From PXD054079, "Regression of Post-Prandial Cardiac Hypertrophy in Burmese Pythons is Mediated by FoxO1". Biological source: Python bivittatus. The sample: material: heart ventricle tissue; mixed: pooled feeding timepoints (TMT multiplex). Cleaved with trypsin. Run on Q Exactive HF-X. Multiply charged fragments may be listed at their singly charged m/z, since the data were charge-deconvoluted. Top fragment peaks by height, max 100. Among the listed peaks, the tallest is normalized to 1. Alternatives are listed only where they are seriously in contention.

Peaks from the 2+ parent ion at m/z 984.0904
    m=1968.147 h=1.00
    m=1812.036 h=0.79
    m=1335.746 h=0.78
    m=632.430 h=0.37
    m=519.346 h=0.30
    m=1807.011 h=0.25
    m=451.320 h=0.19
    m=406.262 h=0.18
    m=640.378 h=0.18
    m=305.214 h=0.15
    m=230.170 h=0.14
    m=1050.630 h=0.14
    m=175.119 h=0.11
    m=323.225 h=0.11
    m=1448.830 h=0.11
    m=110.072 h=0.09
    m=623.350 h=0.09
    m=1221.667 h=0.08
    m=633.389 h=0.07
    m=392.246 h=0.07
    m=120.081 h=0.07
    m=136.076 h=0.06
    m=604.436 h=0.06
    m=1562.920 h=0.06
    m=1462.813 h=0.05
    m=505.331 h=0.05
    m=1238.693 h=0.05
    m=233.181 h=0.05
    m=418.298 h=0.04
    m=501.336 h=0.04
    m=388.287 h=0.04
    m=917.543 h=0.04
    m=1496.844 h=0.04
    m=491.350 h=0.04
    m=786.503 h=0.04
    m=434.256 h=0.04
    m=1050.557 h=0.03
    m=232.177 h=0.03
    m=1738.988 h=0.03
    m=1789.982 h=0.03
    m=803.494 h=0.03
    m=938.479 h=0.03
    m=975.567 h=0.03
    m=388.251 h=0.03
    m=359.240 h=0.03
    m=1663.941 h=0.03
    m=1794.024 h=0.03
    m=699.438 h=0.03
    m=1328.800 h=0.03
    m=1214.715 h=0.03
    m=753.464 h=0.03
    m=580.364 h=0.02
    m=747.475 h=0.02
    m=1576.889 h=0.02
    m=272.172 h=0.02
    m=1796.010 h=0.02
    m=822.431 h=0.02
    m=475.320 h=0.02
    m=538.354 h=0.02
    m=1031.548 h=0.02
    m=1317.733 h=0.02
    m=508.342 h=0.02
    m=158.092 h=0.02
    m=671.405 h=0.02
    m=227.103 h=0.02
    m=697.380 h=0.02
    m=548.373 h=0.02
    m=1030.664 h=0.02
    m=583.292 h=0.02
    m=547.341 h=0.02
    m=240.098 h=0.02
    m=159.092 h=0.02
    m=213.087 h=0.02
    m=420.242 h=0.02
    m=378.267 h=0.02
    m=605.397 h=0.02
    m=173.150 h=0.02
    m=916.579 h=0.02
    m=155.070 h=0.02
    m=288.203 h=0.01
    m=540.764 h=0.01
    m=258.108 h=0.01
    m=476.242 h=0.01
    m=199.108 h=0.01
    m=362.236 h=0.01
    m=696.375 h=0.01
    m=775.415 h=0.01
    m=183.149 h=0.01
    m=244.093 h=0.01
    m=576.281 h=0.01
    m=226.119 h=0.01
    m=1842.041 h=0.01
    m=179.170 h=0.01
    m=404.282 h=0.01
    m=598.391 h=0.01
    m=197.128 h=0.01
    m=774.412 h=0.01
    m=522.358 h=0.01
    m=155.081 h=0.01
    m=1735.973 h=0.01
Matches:
1) (+304.21)-TIIPGMPTVIPPGLTR (confidence 99%)
Modified residues: a TMTpro tag on the N-terminus | Elemental formula: C84[13C]7H156N20[15N]2O23S | Calculated monoisotopic mass: 1966.1610 Da | Share of listed intensity explained: 40% | Bonds covered: 9 of 15 | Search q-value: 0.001 | Protein match: Branchpoint-bridging protein (SF1, A0A9F2R402) | Precursor neutral mass: 1966.166 Da | Order not fixed by the main ion series: P7-V9, P11-T15
Peak labels: 158.092 = y1-NH3, 175.119 = y1, 305.214 = whole tag, 378.267 = a1, 406.262 = b1, 491.350 = a2, 501.336 = b2-H2O, 519.346 = b2, 583.292 = int(PGMPTV), 604.436 = a3, 623.350 = y6-NH3, 632.430 = b3, 640.378 = y6, 753.464 = y7, 786.503 = b5, 917.543 = b6, 975.567 = precursor-NH3(2+), 1050.630 = y10, 1214.715 = b9, 1221.667 = y12-NH3, 1238.693 = y12, 1317.733 = y13-H2O, 1335.746 = y13, 1448.830 = y14